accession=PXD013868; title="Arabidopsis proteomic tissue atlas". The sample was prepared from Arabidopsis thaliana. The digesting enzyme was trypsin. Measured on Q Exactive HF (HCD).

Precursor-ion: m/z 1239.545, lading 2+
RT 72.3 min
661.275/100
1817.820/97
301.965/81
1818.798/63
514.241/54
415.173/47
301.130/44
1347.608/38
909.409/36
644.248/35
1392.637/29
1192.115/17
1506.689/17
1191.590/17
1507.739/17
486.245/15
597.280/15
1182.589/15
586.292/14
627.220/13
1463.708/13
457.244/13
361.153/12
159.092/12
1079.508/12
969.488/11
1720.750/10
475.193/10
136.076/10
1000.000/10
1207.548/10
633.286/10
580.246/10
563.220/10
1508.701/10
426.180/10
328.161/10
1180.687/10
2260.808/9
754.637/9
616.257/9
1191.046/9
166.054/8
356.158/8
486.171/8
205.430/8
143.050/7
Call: WNNVM[Oxidation]PPC[Carbamidomethyl]APTDLNHEEFYK
Confidence in the match: high, 99%
Molecular formula: C110H156N28O34S2
Calculated monoisotopic mass: 2477.0780 Da
Matched intensity: 57%
Backbone bonds with an ion: 9 of 19
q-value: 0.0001
Order not shown by the fragments: W1-N2, P7-A9, P10-D12, L13-E16, F18-K20
Peak assignments: immonium Y 136.076; immonium W 159.092; b2 301.130; int NNV 328.161; int NVM[Oxidation] 361.153; b3 415.173; int PPC[Carbamidomethyl]A 426.180; y3 457.244; a4 486.245; b4 514.241; y4 586.292; b5-CH4SO 597.280; b5-NH3 644.248; b5 661.275; y15++ 909.409; y8 1079.508; prec-CH4SO++ 1207.548; y11 1392.637; y14 1720.750; y15 1817.820